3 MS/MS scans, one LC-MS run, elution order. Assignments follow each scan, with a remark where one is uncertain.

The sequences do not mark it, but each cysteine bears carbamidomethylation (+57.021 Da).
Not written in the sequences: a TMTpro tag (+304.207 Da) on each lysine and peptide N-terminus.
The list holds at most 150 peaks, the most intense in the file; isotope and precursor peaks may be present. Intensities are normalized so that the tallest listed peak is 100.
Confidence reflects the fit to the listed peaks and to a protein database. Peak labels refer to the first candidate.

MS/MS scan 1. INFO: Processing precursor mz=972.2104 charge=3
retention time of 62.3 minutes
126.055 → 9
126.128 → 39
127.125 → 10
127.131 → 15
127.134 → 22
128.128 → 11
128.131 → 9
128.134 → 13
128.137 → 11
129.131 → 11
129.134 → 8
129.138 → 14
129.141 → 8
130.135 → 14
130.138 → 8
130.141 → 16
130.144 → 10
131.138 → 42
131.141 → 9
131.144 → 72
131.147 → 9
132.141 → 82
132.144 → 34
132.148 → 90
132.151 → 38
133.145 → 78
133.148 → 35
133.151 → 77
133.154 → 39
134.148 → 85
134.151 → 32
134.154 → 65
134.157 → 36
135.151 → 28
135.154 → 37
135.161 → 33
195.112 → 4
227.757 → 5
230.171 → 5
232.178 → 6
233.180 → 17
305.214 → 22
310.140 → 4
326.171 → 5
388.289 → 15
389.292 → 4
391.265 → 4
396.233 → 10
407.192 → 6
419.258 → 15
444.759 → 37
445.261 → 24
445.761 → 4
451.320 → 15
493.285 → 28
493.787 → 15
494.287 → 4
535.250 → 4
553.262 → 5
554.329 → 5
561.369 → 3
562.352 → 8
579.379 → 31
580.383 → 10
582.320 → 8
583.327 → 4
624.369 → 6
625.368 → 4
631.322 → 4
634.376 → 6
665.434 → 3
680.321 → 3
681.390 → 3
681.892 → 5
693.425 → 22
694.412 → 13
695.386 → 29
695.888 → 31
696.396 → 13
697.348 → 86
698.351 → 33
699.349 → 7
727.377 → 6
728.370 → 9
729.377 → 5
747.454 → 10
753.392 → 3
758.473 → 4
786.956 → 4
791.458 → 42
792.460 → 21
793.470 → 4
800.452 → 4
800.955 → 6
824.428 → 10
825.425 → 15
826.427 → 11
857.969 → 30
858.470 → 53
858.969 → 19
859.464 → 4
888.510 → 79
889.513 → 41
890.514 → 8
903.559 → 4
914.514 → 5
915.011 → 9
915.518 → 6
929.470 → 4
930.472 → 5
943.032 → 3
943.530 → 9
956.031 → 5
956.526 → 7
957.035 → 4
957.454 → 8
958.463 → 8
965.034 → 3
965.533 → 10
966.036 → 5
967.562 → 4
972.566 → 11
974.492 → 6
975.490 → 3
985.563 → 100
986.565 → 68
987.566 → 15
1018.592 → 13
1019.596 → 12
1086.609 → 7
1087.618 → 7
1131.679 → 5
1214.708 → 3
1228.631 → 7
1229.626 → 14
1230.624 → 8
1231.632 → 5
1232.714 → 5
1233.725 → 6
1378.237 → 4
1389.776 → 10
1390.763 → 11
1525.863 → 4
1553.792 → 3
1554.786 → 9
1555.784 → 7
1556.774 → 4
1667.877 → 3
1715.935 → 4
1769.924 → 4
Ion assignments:
| m/z | ion |
|---|---|
| 451.320 | y1 |
| 579.379 | y2 |
| 694.412 | y3 |
| 791.458 | y4 |
| 396.233 | y4^2 |
| 888.510 | y5 |
| 444.759 | y5^2 |
| 985.563 | y6 |
| 493.285 | y6^2 |
| 1086.609 | y7 |
| 419.258 | b1 |
| 582.320 | b2 |
| 697.348 | b3 |
| 1389.776 | b6 |
| 695.386 | b6^2 |
| 800.452 | b8^2 |
| 857.969 | b9^2 |
| 914.514 | b10^2 |
| 965.034 | b11^2 |
| 561.369 | y2-H2O |
| 562.352 | y2-NH3 |
| 967.562 | y6-H2O |
| 680.321 | b3-NH3 |
| 956.031 | b11-H2O^2 |
| 956.526 | b11-NH3^2 |
| 391.265 | a1 |
| 554.329 | a2 |
| 195.112 | internal-PP |
| 310.140 | internal-PPD |
| 326.171 | internal-PLD |
| 407.192 | internal-PPPD |
| 535.250 | internal-PPPDQ |
| 693.425 | internal-PYK |
| 758.473 | internal-KPLD |
| 903.559 | internal-PYKPL |
| 1018.592 | internal-PYKPLD |
| 305.214 | intact tag |
| 126.128 | reporter ion |
| 127.125 | reporter ion |
| 127.131 | reporter ion |
| 127.134 | reporter ion |
| 128.128 | reporter ion |
| 128.131 | reporter ion |
| 128.134 | reporter ion |
| 128.137 | reporter ion |
| 129.131 | reporter ion |
| 129.134 | reporter ion |
| 129.138 | reporter ion |
| 129.141 | reporter ion |
| 130.135 | reporter ion |
| 130.138 | reporter ion |
| 130.141 | reporter ion |
| 130.144 | reporter ion |
| 131.138 | reporter ion |
| 131.141 | reporter ion |
| 131.144 | reporter ion |
| 131.147 | reporter ion |
| 132.141 | reporter ion |
| 132.144 | reporter ion |
| 132.148 | reporter ion |
| 132.151 | reporter ion |
| 133.145 | reporter ion |
| 133.148 | reporter ion |
| 133.151 | reporter ion |
| 133.154 | reporter ion |
| 134.148 | reporter ion |
| 134.151 | reporter ion |
| 134.154 | reporter ion |
| 134.157 | reporter ion |
| 135.151 | reporter ion |
| 135.154 | reporter ion |
| 135.161 | reporter ion |
| 445.261 | y5^2 isotope |
| 445.761 | y5^2 2nd isotope |
| 493.787 | y6^2 isotope |
| 494.287 | y6^2 2nd isotope |
| 580.383 | y2 isotope |
| 583.327 | b2 isotope |
| 695.888 | b6^2 isotope |
| 698.351 | b3 isotope |
| 699.349 | b3 2nd isotope |
| 792.460 | y4 isotope |
| 793.470 | y4 2nd isotope |
| 800.955 | b8^2 isotope |
| 858.470 | b9^2 isotope |
| 858.969 | b9^2 2nd isotope |
| 859.464 | b9^2 3rd isotope |
| 889.513 | y5 isotope |
| 890.514 | y5 2nd isotope |
| 915.011 | b10^2 isotope |
| 915.518 | b10^2 2nd isotope |
| 957.035 | b11-NH3^2 isotope |
| 965.533 | b11^2 isotope |
| 966.036 | b11^2 2nd isotope |
| 986.565 | y6 isotope |
| 987.566 | y6 2nd isotope |
| 1019.596 | internal-PYKPLD isotope |
| 1087.618 | y7 isotope |
Call: NYDPYKPLDITPPPDQK selected as M+1 (prob. 0.99)
Bonds covered: 13 of 16; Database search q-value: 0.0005

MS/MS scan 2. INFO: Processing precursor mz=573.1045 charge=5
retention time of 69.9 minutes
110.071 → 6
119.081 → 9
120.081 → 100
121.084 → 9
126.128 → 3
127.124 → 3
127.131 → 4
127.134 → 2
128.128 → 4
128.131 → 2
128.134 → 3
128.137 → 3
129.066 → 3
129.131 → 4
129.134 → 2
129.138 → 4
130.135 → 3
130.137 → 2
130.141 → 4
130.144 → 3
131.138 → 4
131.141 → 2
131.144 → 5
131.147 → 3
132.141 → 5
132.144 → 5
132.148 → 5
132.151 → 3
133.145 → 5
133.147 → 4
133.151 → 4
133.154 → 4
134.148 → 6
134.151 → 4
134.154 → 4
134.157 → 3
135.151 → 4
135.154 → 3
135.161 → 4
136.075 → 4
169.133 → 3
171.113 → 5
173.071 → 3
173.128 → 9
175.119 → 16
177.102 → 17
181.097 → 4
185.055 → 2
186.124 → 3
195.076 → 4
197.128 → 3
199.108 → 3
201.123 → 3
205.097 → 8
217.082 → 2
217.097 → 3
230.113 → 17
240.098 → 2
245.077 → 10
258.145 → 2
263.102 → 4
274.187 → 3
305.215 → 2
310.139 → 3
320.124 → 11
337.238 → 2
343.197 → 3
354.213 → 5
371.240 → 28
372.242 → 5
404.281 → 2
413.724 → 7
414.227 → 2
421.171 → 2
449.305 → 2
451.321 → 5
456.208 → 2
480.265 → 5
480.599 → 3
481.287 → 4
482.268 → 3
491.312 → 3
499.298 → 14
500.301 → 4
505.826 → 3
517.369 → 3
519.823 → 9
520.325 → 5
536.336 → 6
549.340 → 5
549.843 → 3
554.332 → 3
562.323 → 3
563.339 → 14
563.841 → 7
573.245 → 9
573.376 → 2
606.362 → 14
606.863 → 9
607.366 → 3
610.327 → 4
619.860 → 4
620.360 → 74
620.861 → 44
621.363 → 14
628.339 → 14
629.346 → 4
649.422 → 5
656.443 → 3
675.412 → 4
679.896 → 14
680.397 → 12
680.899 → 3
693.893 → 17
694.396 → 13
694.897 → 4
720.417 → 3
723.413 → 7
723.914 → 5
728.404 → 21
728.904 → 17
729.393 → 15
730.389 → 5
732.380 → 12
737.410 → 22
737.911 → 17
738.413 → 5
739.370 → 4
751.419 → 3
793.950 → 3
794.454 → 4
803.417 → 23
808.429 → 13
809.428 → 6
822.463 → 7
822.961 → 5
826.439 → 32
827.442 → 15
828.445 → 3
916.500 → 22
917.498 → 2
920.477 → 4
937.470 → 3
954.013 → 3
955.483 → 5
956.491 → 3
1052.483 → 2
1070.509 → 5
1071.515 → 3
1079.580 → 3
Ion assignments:
| m/z | ion |
|---|---|
| 175.119 | y1 |
| 274.187 | y2 |
| 371.240 | y3 |
| 186.124 | y3^2 |
| 499.298 | y4 |
| 628.339 | y5 |
| 729.393 | y6 |
| 826.439 | y7 |
| 413.724 | y7^2 |
| 955.483 | y8 |
| 1070.509 | y9 |
| 404.281 | b1 |
| 517.369 | b2 |
| 337.238 | b3^2 |
| 491.312 | b7^2 |
| 519.823 | b8^2 |
| 563.339 | b9^2 |
| 620.360 | b10^2 |
| 693.893 | b11^2 |
| 737.410 | b12^2 |
| 793.950 | b13^2 |
| 822.463 | b14^2 |
| 354.213 | y3-NH3 |
| 481.287 | y4-H2O |
| 482.268 | y4-NH3 |
| 610.327 | y5-H2O |
| 808.429 | y7-H2O |
| 937.470 | y8-H2O |
| 656.443 | b3-NH3 |
| 554.332 | b9-H2O^2 |
| 728.404 | b12-H2O^2 |
| 169.133 | internal-PV-CO |
| 171.113 | internal-LG |
| 173.128 | internal-SL-CO |
| 177.102 | internal-GF-CO |
| 181.097 | internal-PT-H2O |
| 197.128 | internal-PV |
| 199.108 | internal-PT |
| 201.123 | internal-SL |
| 205.097 | internal-GF |
| 217.082 | internal-DE-CO |
| 245.077 | internal-DE |
| 258.145 | internal-SLG |
| 263.102 | internal-FD |
| 320.124 | internal-GFD |
| 456.208 | internal-PTEQ |
| 120.081 | F immonium |
| 305.215 | intact tag |
| 126.128 | reporter ion |
| 127.124 | reporter ion |
| 127.131 | reporter ion |
| 127.134 | reporter ion |
| 128.128 | reporter ion |
| 128.131 | reporter ion |
| 128.134 | reporter ion |
| 128.137 | reporter ion |
| 129.131 | reporter ion |
| 129.134 | reporter ion |
| 129.138 | reporter ion |
| 130.135 | reporter ion |
| 130.137 | reporter ion |
| 130.141 | reporter ion |
| 130.144 | reporter ion |
| 131.138 | reporter ion |
| 131.141 | reporter ion |
| 131.144 | reporter ion |
| 131.147 | reporter ion |
| 132.141 | reporter ion |
| 132.144 | reporter ion |
| 132.148 | reporter ion |
| 132.151 | reporter ion |
| 133.145 | reporter ion |
| 133.147 | reporter ion |
| 133.151 | reporter ion |
| 133.154 | reporter ion |
| 134.148 | reporter ion |
| 134.151 | reporter ion |
| 134.154 | reporter ion |
| 134.157 | reporter ion |
| 135.151 | reporter ion |
| 135.154 | reporter ion |
| 135.161 | reporter ion |
| 121.084 | F immonium isotope |
| 372.242 | y3 isotope |
| 414.227 | y7^2 isotope |
| 500.301 | y4 isotope |
| 520.325 | b8^2 isotope |
| 563.841 | b9^2 isotope |
| 620.861 | b10^2 isotope |
| 621.363 | b10^2 2nd isotope |
| 629.346 | y5 isotope |
| 694.396 | b11^2 isotope |
| 694.897 | b11^2 2nd isotope |
| 728.904 | b12-H2O^2 isotope |
| 730.389 | y6 isotope |
| 737.911 | b12^2 isotope |
| 738.413 | b12^2 2nd isotope |
| 794.454 | b13^2 isotope |
| 809.428 | y7-H2O isotope |
| 822.961 | b14^2 isotope |
| 827.442 | y7 isotope |
| 828.445 | y7 2nd isotope |
| 956.491 | y8 isotope |
| 1071.515 | y9 isotope |
Call: VLRPPGGGSNFSLGFDEPTEQPVR selected as M+1 (prob. 0.99)
Bonds covered: 20 of 23; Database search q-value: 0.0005

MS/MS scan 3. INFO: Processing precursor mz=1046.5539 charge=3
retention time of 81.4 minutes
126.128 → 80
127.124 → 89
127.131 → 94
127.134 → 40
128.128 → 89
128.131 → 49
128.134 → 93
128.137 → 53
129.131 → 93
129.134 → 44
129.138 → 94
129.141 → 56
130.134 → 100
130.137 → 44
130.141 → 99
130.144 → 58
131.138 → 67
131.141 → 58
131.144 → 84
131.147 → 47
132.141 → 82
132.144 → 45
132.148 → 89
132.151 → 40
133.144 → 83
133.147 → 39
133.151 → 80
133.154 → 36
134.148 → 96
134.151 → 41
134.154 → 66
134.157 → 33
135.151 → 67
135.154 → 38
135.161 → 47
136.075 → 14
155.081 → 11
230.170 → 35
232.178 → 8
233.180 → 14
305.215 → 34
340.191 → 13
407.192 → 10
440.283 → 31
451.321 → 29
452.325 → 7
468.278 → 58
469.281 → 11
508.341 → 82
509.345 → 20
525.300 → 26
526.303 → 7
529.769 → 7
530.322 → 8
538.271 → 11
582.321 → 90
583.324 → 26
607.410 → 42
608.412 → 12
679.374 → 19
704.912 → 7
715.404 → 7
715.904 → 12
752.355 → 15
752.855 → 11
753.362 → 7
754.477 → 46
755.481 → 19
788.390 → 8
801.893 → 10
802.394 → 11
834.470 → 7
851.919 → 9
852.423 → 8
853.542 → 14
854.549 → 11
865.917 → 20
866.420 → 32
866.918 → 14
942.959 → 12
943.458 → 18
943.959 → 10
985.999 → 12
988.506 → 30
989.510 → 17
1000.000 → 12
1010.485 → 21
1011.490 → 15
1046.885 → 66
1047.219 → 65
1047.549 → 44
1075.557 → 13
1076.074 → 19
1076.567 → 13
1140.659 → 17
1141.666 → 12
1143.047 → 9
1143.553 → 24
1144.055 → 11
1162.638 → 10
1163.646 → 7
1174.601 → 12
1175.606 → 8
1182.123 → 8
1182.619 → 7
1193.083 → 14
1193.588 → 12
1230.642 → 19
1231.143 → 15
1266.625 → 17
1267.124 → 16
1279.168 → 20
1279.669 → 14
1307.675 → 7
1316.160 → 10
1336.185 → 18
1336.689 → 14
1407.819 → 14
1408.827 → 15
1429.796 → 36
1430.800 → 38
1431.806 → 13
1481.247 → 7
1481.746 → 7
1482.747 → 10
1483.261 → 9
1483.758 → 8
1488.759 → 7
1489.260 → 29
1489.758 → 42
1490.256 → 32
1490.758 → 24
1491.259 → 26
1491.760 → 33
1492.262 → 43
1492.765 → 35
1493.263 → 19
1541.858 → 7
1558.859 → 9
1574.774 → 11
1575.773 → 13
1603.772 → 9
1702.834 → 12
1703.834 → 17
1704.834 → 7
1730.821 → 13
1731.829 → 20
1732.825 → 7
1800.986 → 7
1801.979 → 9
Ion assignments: nothing assigned
Call: unassigned

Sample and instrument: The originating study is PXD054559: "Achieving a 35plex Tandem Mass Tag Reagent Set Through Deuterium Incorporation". The analysed material came from Homo sapiens. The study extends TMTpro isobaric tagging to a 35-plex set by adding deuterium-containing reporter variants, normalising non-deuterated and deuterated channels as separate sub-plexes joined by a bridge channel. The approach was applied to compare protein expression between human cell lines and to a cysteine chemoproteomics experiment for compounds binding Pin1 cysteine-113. Digestion was done with trypsin. The experiment used HCD for fragmentation.